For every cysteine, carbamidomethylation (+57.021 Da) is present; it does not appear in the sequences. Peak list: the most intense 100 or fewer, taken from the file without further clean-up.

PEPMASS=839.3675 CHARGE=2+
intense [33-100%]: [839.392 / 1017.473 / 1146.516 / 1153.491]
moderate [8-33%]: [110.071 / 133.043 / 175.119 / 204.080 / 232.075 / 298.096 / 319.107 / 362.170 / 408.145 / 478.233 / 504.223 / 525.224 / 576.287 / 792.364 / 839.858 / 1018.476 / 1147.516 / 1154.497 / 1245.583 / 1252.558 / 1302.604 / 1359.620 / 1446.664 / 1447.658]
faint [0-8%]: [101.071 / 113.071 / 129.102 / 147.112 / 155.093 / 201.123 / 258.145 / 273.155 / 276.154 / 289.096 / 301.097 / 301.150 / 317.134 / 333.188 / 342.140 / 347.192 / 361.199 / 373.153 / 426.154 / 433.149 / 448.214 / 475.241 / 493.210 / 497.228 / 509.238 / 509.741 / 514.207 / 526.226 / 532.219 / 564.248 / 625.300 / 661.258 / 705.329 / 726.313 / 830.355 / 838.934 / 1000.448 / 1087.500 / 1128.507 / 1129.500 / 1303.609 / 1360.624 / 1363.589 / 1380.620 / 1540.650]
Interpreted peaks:
175.119,y(1)
361.199,y(2)
475.241,y(3)
576.287,y(4)
705.329,y(5)
792.364,y(6)
1017.473,y(8)
509.238,y(8)^2+
1146.516,y(9)
1245.583,y(10)
1302.604,y(11)
1359.620,y(12)
1446.664,y(13)
232.075,b(2)
319.107,b(3)
433.149,b(5)
532.219,b(6)
661.258,b(7)
1000.448,y(8)-17
1128.507,y(9)-18
1129.500,y(9)-17
301.097,b(3)-18
514.207,b(6)-18
133.043,a(1)
204.080,a(2)
504.223,a(6)
830.355,precursor-18^2+
301.150,int(SGGV)
101.071,imm(Q)
509.741,y(8)^2+ iso1
1018.476,y(8) iso1
1147.516,y(9) iso1
1303.609,y(11) iso1
1360.624,y(12) iso1
1447.658,y(13) iso1
Possible sequences:
* CASGGVEPQSETNWR (firm, 99%)
Modifications: only the fixed ones; Explained intensity: 56%; Bonds covered: 12 of 14; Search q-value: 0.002

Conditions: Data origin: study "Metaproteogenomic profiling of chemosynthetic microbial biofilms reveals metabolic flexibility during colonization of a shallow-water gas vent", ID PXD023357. The sample: organism: microbial mat metagenome (Epsilon- and Gammaproteobacteria); material: filamentous microbial biofilm; setting: shallow-water marine gas vent, about 3 m depth; extract: total protein, Laemmli buffer and urea, in-gel trypsin digest; method: label-free nanoLC-MS/MS, C18, Q Exactive HF, data-dependent acquisition. The proteins had been digested by trypsin.